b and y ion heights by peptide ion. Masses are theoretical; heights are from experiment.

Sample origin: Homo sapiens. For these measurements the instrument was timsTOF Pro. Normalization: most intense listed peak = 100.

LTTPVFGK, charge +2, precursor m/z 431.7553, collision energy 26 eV
204.134=55 = y2+
316.187=76 = b3+
351.203=35 = y3+
450.271=9 = y4+
547.324=36 = y5+
648.372=100 = y6+
749.419=31 = y7+

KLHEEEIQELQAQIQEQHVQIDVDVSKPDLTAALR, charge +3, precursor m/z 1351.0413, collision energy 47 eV
531.325=17 = y5+
856.489=33 = y8+
879.457=74 = b7+
984.584=81 = y9+
1136.558=100 = b9+
1170.684=46 = y11+

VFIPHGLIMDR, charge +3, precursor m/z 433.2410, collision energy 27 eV
421.186=61 = y3+
421.221=50 = y7++
469.747=50 = y8++
534.270=53 = y4+
647.354=55 = y5+
704.376=100 = y6+
841.435=46 = y7+
938.488=37 = y8+

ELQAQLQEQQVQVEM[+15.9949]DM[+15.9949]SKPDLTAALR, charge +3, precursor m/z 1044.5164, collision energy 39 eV
371.193=46 = b3+
442.230=66 = b4+
683.372=67 = b6+
811.431=57 = b7+
856.489=58 = y8+
918.945=85 = y16++
1281.630=100 = y22++
1381.178=70 = y24++

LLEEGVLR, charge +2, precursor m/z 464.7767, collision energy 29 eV
227.175=10 = b2+
288.203=14 = y2+
356.218=11 = b3+
387.271=12 = y3+
444.293=19 = y4+
485.261=15 = b4+
573.336=61 = y5+
641.350=13 = b6+
702.378=100 = y6+
815.462=48 = y7+

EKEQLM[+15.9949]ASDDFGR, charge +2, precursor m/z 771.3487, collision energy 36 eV
387.187=61 = b3+
515.246=95 = b4+
609.263=80 = y5+
628.330=100 = b5+
767.332=66 = y7+
914.367=90 = y8+
1027.451=11 = y9+
1155.510=83 = y10+
1310.557=50 = b11+
1367.578=12 = b12+

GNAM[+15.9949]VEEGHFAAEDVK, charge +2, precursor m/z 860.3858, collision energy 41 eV
246.181=100 = y2+
489.213=26 = b5+
618.255=39 = b6+
632.325=44 = y6+
747.298=42 = b7+
779.393=40 = y7+
916.452=16 = y8+
973.474=29 = y9+
1088.447=15 = b10+
1159.484=20 = b11+
1230.521=25 = b12+

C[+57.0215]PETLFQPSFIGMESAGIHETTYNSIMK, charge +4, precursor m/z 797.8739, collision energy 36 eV
387.133=46 = b3+
391.237=25 = y3+
488.181=30 = b4+
601.265=100 = b5+
612.290=42 = y10++
697.343=41 = y12++
732.861=39 = y13++
748.333=39 = b6+
755.376=4 = y6+
776.377=47 = y14++
840.898=75 = y15++
856.423=45 = y7+
876.392=35 = b7+
934.930=59 = y17++
991.471=41 = y18++
1060.477=19 = b9+
1086.514=21 = y9+
1108.522=59 = y20++
1157.048=23 = y21++
1223.573=37 = y10+

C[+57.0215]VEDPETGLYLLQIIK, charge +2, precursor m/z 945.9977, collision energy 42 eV
260.106=55 = b2+
373.281=44 = y3+
389.149=35 = b3+
501.340=10 = y4+
504.176=93 = b4+
727.508=100 = y6+
730.271=47 = b6+
831.319=36 = b7+
888.340=39 = b8+
890.571=24 = y7+
1001.424=70 = b9+
1003.655=38 = y8+
1060.677=28 = y9+
1164.488=40 = b10+
1277.572=11 = b11+
1290.767=45 = y11+
1387.820=25 = y12+
1390.656=34 = b12+
1502.846=23 = y13+